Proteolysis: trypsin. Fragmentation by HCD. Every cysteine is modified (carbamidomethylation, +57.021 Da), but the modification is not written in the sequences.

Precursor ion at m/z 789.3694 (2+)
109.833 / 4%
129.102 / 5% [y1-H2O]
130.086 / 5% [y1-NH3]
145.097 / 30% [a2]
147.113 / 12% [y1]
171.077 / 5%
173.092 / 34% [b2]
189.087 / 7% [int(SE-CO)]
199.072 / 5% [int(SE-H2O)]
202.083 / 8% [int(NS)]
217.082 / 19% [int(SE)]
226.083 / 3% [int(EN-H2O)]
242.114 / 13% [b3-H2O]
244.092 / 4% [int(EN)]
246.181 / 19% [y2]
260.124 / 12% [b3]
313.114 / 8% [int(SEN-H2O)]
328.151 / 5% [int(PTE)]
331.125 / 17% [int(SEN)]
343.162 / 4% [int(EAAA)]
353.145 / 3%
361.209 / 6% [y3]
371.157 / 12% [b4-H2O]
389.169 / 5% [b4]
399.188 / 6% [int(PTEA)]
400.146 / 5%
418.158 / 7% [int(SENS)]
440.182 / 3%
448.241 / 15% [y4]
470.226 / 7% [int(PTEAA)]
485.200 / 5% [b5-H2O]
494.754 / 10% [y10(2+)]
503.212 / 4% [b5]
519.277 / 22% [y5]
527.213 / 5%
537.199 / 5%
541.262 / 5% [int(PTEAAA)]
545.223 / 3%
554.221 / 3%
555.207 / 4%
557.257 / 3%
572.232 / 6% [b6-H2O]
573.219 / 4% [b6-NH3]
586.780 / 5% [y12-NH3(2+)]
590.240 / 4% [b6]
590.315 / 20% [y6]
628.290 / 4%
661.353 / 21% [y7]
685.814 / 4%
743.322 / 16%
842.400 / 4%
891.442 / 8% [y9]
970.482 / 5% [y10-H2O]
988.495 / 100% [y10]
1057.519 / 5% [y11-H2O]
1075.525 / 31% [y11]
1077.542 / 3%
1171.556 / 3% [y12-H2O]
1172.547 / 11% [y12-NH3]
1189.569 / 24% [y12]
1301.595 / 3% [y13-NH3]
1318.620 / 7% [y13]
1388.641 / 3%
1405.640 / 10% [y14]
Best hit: TASENSPTEAAASDVK (0.99)
Modified residues: none | Chemical formula: C63H104N18O29 | Intensity explained: 88% | Backbone bonds with an ion: 13 of 15 | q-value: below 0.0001 | Order not shown by the fragments: T1-A2, T8-E9